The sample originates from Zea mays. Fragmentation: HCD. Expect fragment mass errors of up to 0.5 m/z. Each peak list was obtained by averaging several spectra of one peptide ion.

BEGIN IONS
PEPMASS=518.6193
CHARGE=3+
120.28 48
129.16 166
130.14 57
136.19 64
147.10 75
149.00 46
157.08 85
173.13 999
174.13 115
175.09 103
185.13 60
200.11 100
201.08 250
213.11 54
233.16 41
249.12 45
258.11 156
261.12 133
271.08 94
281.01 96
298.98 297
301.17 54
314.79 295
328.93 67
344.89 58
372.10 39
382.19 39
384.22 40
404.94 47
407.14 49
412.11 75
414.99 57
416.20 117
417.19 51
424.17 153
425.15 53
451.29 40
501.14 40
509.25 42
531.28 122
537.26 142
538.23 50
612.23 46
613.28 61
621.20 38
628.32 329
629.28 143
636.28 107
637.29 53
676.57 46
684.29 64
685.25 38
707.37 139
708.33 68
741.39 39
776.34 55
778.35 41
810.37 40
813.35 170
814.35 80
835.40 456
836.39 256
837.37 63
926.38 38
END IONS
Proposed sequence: ALQHYAELPDIKR
Match probability: 99%
Not ruled out: none
Elemental formula: C70H112N20O20; Calculated monoisotopic mass: 1552.8362 Da; Intensity explained: 25%; Cleavages seen: 9 of 12
Peak annotations: y1 (175.09), y3 (416.20), y4 (531.28), y5 (628.32), y6 (741.39), y10++ (621.20), b2 (185.13), b5 (613.28), b6 (684.29), b7 (813.35), b7++ (407.14), b8 (926.38), a2 or y1-H2O (157.08), y5++ or y8+++ (314.79), y5 isotope (629.28), b7 isotope (814.35)